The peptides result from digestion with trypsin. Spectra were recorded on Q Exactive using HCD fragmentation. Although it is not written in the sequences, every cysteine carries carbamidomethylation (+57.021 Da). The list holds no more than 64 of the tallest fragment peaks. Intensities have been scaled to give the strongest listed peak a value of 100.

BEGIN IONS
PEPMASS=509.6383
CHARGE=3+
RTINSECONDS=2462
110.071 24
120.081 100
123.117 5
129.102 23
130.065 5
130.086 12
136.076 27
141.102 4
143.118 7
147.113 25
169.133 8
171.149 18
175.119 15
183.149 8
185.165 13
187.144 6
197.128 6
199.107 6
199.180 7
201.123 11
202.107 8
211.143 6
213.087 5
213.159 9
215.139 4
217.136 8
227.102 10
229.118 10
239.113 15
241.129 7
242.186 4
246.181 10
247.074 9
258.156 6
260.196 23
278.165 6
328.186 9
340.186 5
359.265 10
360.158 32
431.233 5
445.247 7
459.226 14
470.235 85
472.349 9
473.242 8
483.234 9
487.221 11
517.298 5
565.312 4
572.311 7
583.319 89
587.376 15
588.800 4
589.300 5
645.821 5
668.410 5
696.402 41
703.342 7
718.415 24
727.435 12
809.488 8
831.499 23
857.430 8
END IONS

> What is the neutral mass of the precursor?
Multiplying (m/z − 1.00728) by 3 gives a neutral mass of 1525.893 Da.

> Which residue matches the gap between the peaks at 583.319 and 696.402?
gap=113.083; residue=leucine or isoleucine (L/I); residue mass=113.084

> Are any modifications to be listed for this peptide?
No modification to report.

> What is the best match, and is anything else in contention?
#1 TRPDIILMDIVLK, 0.99

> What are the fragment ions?
b(5)	583.319
b(4)	470.235
b(6)	696.402
internal LMD	360.158
y(1)	147.113
y(6)	718.415
y(7)	831.499
y(2)	260.196
y(1)-H2O	129.102
y(5)	587.376
internal MDIV	459.226
internal IV-CO	185.165
y(1)-NH3	130.086
internal DI-CO	201.123
internal DI	229.118
y(3)	359.265
internal DIV	328.186
internal MD	247.074
internal IV	213.159
y(4)	472.349
b(7)	809.488
internal ILMD	473.242
b(2)-NH3	241.129
b(2)	258.156
a(6)	668.410
internal PD	213.087
b(5)-H2O	565.312
y(2)-H2O	242.186

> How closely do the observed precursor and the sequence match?
Theoretical m/z = 509.6373, thus error = +1.9 ppm.